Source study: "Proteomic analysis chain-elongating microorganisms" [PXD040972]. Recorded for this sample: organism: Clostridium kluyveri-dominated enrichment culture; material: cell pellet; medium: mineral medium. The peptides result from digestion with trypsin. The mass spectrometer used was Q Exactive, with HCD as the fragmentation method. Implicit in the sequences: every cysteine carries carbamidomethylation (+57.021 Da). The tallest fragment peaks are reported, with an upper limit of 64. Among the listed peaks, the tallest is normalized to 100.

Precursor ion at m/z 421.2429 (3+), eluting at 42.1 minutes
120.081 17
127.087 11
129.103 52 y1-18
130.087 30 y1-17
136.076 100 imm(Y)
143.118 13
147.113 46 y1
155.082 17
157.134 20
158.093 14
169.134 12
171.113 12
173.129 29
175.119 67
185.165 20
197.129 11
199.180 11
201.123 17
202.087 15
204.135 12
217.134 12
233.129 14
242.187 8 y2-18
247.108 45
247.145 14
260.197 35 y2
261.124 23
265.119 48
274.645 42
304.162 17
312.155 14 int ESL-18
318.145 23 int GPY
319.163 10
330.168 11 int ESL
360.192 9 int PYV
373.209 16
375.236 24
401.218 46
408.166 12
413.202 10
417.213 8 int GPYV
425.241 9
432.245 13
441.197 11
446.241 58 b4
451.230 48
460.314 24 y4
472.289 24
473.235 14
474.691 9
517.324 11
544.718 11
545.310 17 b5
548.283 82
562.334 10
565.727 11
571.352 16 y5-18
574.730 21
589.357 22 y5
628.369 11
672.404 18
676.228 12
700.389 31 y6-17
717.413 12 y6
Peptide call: KGPYVQESLLK (confident)
Mods: none | Theoretical neutral mass: 1260.7078 Da | Share of listed intensity explained: 35% | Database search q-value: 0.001 | Precursor neutral mass: 1260.707 Da | Residues the ladder does not order: K1-Y4, S8-L9